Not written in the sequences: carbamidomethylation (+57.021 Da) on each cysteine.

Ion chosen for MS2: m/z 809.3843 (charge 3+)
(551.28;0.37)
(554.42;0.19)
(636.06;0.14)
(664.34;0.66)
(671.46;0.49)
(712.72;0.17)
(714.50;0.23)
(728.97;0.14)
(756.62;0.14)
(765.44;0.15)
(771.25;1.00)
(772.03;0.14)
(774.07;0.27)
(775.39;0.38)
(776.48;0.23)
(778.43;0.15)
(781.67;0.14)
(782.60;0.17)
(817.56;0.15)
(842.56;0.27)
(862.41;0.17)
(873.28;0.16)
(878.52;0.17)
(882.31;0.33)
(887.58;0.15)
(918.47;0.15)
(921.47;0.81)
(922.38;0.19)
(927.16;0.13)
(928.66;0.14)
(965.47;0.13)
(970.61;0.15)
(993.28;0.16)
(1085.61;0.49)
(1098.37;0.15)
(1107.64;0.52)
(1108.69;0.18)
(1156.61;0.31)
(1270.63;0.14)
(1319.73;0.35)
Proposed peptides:
1) DRDITLQQDAYWKELSCER, probability 99%
Calculated mass: 2425.1332 Da | Explained intensity: 70% | Backbone bonds with an ion: 11 of 18 | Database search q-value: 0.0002 | Protein: Microtubule-associated protein 1A (Map1a, Q9QYR6) | Location: 1658-1676 | Residues the ladder does not order: R2-L6, S16-R19
What each peak is:
(551.28;0.37) [y4]
(554.42;0.19) [y8^2]
(636.06;0.14) [y9^2]
(664.34;0.66) [y5]
(671.46;0.49) [y10^2]
(712.72;0.17) [?]
(714.50;0.23) [b6]
(728.97;0.14) [y11^2]
(756.62;0.14) [?]
(765.44;0.15) [?]
(771.25;1.00) [y18^3]
(772.03;0.14) [?]
(774.07;0.27) [?]
(775.39;0.38) [y6-H2O]
(776.48;0.23) [y6-H2O 13C]
(778.43;0.15) [?]
(781.67;0.14) [?]
(782.60;0.17) [?]
(817.56;0.15) [b13^2]
(842.56;0.27) [b7]
(862.41;0.17) [?]
(873.28;0.16) [?]
(878.52;0.17) [?]
(882.31;0.33) [b14^2]
(887.58;0.15) [?]
(918.47;0.15) [?]
(921.47;0.81) [y7]
(922.38;0.19) [y7 13C]
(927.16;0.13) [?]
(928.66;0.14) [?]
(965.47;0.13) [?]
(970.61;0.15) [b8]
(993.28;0.16) [?]
(1085.61;0.49) [b9]
(1098.37;0.15) [?]
(1107.64;0.52) [y8]
(1108.69;0.18) [y8 13C]
(1156.61;0.31) [?]
(1270.63;0.14) [y9]
(1319.73;0.35) [b11]

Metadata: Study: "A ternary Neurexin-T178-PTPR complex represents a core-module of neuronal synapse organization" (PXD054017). The study's record names Mus musculus and Rattus norvegicus. Sample details: material: brain membrane fraction; treatment: affinity purification with anti-GBRG2; method: Orbitrap Elite, CID top10. The proteins were cleaved with trypsin. Fragment tolerance: 0.5 m/z.